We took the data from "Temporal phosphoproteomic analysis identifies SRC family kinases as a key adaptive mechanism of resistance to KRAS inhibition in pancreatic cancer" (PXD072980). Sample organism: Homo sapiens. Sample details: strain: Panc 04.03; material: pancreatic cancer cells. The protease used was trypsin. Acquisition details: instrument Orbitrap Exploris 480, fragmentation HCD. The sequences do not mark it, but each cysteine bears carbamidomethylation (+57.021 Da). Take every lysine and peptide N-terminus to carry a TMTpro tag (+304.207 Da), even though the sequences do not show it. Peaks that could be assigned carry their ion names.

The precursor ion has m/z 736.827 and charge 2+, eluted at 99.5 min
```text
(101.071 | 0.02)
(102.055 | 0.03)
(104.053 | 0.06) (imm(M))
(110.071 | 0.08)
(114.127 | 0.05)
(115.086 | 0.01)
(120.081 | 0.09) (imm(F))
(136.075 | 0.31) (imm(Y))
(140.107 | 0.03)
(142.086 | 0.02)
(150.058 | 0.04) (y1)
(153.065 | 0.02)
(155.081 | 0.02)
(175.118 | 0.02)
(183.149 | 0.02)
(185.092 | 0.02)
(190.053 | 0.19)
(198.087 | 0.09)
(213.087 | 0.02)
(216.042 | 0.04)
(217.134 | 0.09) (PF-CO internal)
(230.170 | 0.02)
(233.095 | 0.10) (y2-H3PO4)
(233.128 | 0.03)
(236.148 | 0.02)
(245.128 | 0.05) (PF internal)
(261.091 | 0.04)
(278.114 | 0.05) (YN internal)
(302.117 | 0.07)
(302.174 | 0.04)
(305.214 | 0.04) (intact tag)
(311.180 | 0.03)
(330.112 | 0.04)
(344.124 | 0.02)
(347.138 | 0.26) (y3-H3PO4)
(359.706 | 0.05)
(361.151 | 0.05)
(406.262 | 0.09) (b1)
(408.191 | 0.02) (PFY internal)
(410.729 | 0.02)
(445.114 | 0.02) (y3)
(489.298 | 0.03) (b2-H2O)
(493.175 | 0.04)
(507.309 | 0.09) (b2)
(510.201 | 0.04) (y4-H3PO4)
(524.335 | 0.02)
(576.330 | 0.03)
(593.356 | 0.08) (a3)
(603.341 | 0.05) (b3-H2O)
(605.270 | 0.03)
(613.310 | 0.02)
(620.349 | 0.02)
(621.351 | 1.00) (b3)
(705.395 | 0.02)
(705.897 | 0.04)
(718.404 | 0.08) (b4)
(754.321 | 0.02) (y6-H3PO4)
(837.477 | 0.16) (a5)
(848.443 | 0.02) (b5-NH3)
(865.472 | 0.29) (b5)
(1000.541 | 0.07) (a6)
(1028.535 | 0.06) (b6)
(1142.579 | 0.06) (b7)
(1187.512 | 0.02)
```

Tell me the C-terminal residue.
M (methionine).

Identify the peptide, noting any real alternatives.
  TTNPFYNT[Phospho]M (confidence 99%)

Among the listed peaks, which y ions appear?
y1 and y3.

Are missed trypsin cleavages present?
Zero.

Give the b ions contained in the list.
b1, b2, b3, b4, b5, b6 and b7.

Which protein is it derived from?
Protein phosphatase Slingshot homolog 2 (SSH2, Q76I76), residues 1415 to 1423.